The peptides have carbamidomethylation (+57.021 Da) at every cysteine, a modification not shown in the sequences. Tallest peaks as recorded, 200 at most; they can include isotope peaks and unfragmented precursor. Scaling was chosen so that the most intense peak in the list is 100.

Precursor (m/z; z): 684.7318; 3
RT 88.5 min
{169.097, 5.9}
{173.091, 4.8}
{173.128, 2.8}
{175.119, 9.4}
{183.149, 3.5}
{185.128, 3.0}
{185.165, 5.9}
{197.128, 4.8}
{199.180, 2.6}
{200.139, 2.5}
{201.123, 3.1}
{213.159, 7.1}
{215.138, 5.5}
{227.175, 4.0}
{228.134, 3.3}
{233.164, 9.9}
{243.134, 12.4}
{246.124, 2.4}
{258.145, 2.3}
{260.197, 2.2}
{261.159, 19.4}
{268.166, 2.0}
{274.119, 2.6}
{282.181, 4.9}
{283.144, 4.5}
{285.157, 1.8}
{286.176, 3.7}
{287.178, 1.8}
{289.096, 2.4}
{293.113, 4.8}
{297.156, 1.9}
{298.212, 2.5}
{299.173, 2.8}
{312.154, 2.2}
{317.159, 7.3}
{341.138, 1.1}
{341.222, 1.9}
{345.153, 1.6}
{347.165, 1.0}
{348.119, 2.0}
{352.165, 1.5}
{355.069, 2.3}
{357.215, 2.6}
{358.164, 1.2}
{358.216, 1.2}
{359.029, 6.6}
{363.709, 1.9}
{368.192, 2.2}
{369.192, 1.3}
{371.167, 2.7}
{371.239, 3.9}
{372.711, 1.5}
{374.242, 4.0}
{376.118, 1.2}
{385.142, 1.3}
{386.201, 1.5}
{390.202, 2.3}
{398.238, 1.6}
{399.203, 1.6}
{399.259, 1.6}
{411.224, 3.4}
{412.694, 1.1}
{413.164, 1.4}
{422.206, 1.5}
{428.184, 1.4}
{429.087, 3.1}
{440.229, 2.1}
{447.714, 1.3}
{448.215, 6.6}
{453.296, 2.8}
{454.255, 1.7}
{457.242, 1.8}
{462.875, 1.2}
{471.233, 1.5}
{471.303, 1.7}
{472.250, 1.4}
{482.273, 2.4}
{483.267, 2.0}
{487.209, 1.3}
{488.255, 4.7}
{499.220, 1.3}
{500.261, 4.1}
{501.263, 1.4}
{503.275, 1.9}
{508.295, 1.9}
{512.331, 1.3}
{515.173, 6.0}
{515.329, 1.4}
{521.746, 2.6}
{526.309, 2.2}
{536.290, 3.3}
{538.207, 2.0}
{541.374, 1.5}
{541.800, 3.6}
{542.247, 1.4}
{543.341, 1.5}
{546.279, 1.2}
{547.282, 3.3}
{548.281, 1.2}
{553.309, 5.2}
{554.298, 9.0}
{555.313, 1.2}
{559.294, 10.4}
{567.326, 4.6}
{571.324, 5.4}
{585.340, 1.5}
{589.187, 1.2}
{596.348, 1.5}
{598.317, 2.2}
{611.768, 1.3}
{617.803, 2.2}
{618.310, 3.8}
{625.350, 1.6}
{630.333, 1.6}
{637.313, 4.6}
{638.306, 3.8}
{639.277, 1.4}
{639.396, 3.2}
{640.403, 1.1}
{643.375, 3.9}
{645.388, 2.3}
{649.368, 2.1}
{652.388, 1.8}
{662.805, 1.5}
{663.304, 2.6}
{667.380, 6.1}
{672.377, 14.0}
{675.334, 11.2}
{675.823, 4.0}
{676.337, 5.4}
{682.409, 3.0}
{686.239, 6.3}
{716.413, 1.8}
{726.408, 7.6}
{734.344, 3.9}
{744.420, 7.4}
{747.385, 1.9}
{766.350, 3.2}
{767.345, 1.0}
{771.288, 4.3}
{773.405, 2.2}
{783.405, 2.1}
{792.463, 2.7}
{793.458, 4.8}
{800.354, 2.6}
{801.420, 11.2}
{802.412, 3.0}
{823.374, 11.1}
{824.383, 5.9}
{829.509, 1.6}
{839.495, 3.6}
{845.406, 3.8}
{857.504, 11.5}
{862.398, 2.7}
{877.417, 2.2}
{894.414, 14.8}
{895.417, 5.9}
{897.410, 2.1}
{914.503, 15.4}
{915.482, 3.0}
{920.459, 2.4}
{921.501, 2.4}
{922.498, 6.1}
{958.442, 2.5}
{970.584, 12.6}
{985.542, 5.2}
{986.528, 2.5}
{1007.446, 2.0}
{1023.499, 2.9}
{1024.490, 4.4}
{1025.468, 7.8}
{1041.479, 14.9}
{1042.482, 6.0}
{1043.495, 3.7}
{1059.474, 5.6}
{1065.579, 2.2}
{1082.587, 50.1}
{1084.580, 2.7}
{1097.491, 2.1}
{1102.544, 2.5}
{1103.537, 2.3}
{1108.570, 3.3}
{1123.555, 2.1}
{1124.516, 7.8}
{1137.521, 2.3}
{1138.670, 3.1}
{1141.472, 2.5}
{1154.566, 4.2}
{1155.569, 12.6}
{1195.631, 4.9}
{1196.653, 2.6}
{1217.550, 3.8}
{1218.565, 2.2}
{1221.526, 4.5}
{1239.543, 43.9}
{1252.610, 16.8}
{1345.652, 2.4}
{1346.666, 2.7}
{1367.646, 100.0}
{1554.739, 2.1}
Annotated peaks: 175.119 -> y1 | 488.255 -> y4 | 559.294 -> y5 | 672.377 -> y6 | 801.420 -> y7 | 914.503 -> y8 | 985.542 -> y9 | 1082.587 -> y10 | 541.800 -> y10 2+ | 643.375 -> b6 | 744.420 -> b7 | 372.711 -> b7 2+ | 857.504 -> b8 | 970.584 -> b9 | 1138.670 -> b11 | 471.233 -> y4-NH3 | 783.405 -> y7-H2O | 398.238 -> b4-H2O | 726.408 -> b7-H2O | 363.709 -> b7-H2O 2+ | 839.495 -> b8-H2O | 829.509 -> a8 | 282.181 -> internal-IPA | 299.173 -> internal-LAN | 411.224 -> internal-PALE
Assignment: KISSVQTIIPALELANAQR
Certainty: 0.98
Modifications: none | Formula: C90H158N26O28 | Calculated mass: 2051.1739 Da | Precursor mass error: -0.2 ppm | Intensity explained: 21% | From protein: Heat shock protein 60 (g.30881, A0A1B6GGG3) | Residues: 127-145 | Observed mass: 2051.174 Da

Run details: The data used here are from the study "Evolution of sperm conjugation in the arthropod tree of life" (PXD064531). Experimental condition: organism: Cuerna striata; material: spermatostyles (pooled from several males); extract: SDS-PAGE gel slice, in-gel tryptic digest; fraction: gel slice 2. Cleavage enzyme: trypsin. Instrument used: Orbitrap Fusion Lumos.